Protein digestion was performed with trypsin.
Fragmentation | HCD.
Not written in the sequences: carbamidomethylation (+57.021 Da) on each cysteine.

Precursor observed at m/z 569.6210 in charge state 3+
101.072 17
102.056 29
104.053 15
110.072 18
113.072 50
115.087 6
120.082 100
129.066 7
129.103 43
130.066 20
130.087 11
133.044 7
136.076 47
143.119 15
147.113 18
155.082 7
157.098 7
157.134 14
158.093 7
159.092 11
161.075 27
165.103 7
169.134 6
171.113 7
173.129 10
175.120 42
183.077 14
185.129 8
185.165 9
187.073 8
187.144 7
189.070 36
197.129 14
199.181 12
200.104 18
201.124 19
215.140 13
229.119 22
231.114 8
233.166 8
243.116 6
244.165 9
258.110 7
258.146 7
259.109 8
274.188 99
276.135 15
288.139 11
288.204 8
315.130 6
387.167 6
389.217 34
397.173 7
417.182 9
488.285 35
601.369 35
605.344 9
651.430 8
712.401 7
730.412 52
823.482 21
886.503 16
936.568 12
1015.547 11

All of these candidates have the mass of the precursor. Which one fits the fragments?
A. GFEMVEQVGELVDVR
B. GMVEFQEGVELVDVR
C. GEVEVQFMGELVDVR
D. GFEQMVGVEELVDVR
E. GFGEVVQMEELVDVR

B
Matched b and y ion counts: 7 for A, 11 for B, 7 for C, 7 for D and 6 for E.

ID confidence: 99%
Peak labels: 120.08 -> immonium F, 274.19 -> y2, 730.41 -> y6, 129.10 -> internal-GV-CO, 175.12 -> y1, 189.07 -> b2, 601.37 -> y5, 488.29 -> y4, 389.22 -> y3, 102.06 -> immonium E, 161.08 -> a2, 229.12 -> internal-VE, 201.12 -> internal-VE-CO, 101.07 -> immonium Q, 886.50 -> y8, 276.14 -> internal-FQ, 104.05 -> immonium M, 288.14 -> b3, 1015.55 -> y9, 417.18 -> b4, 187.07 -> internal-EG, 712.40 -> y6-H2O, 157.10 -> internal-GV, 158.09 -> y1-NH3, 258.11 -> internal-QE, 315.13 -> internal-QEG